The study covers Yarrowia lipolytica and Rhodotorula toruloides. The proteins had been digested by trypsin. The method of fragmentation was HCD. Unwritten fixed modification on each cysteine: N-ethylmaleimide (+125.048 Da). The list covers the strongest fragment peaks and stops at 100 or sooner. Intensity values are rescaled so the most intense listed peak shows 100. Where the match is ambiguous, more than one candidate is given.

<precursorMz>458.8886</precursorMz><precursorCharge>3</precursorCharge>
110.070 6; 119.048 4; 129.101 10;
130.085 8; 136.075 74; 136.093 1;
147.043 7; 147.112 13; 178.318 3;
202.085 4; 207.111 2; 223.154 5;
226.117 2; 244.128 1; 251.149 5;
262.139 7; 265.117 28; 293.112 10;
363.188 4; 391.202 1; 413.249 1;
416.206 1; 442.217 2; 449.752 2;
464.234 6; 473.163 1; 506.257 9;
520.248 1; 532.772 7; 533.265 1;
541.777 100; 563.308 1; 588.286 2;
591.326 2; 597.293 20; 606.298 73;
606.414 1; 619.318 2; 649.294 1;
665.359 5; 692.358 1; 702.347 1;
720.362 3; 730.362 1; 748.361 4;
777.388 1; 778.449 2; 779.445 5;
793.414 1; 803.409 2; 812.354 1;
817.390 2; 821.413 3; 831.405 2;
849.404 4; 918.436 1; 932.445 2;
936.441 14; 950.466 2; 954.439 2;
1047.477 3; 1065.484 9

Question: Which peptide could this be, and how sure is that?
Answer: YEAYREVTTDK (secure, 99%)

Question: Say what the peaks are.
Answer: 541.777 -> y9 2+ | 136.075 -> imm Y | 606.298 -> y10 2+ | 265.117 -> a2 | 597.293 -> y10-H2O 2+ | 147.112 -> y1 | 293.112 -> b2 | 129.101 -> y1-H2O | 506.257 -> y8 2+ | 130.085 -> y1-NH3 | 262.139 -> y2 | 532.772 -> y9-H2O 2+ | 464.234 -> y4 | 363.188 -> y3 | 563.308 -> y5 | 812.354 -> b6 | 244.128 -> y2-H2O | 533.265 -> y9-NH3 2+ | 416.206 -> y7-NH3 2+ | 520.248 -> internal EAYR

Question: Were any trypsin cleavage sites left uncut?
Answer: 1 missed, following R5.

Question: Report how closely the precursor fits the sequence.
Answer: Error -1.7 ppm vs. calculated m/z 458.8894.

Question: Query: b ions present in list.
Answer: b2 and b6.

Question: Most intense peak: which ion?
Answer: Ion y9 2+ is the peak at m/z 541.777: the last 9 residues (AYREVTTDK), charge 2+.